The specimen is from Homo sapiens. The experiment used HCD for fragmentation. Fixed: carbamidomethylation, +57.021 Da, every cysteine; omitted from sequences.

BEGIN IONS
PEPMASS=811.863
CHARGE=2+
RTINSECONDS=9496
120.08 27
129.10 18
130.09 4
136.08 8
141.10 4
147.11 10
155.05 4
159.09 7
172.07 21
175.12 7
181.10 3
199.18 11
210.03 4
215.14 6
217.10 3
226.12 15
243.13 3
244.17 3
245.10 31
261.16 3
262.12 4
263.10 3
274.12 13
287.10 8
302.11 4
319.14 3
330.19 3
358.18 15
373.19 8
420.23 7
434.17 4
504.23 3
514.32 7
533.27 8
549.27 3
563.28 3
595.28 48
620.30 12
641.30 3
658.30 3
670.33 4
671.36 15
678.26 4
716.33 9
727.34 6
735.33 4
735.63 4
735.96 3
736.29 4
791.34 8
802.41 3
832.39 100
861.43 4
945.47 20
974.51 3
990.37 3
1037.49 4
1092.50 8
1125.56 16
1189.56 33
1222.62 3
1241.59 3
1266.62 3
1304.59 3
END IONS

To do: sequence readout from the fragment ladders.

Since the precursor at m/z 811.863 has charge 2+, its neutral mass is 1621.711 Da.

y ions read from the C-terminal end; the starting point is water plus a proton (19.018):
y1 147.11: +128.09 = K
y3 420.23: +273.12 = a gap that could be C(+57.02) + L/I, or S + W
y4 549.27: +129.04 = E
y5 620.30: +71.03 = A
y6 735.33: +115.03 = D
y7 832.39: +97.06 = P
y8 945.47: +113.08 = L/I
y9 1092.50: +147.03 = M(+15.99)
y10 1189.56: +97.06 = P
y11 1304.59: +115.03 = D
Last y ion to whole peptide (MH+): 318.13 = an unassigned stretch

The b ladder begins at 1.007 (a proton) and is read from the N-terminus:
b2 172.07: +171.06 = a gap that could be G + N
b3 319.14: +147.07 = F
b4 434.17: +115.03 = D
b6 678.26: +244.09 = a gap that could be M(+15.99) + P
b7 791.34: +113.08 = L/I

These steps get as far as <171.06>FDPM[Oxidation]LPDAE<273.12>K, leaving the gaps open. L = Leu or Ile.

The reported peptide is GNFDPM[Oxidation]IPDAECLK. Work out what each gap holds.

- GN: calculated 171.064, observed 171.06
- C[Carbamidomethyl]L: calculated 273.115, observed 273.12
Calculated mass 1621.712 Da; observed 1621.711 Da.

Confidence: almost certain
Fragment matches: 120.08 [F immonium]; 129.10 [y1-H2O]; 130.09 [y1-NH3]; 147.11 [y1]; 155.05 [b2-NH3]; 172.07 [b2]; 217.10 [int(PM[Oxidation]-CO)]; 245.10 [int(PM[Oxidation])]; 262.12 [int(NF)]; 263.10 [int(FD)]; 302.11 [b3-NH3]; 319.14 [b3]; 358.18 [int(PM[Oxidation]I)]; 420.23 [y3]; 434.17 [b4]; 549.27 [y4]; 563.28 [y10-CH4SO^2+]; 595.28 [y10^2+]; 620.30 [y5]; 678.26 [b6]; 727.34 [b7-CH4SO]; 735.33 [y6]; 791.34 [b7]; 832.39 [y7]; 945.47 [y8]; 1092.50 [y9]; 1125.56 [y10-CH4SO]; 1189.56 [y10]; 1304.59 [y11]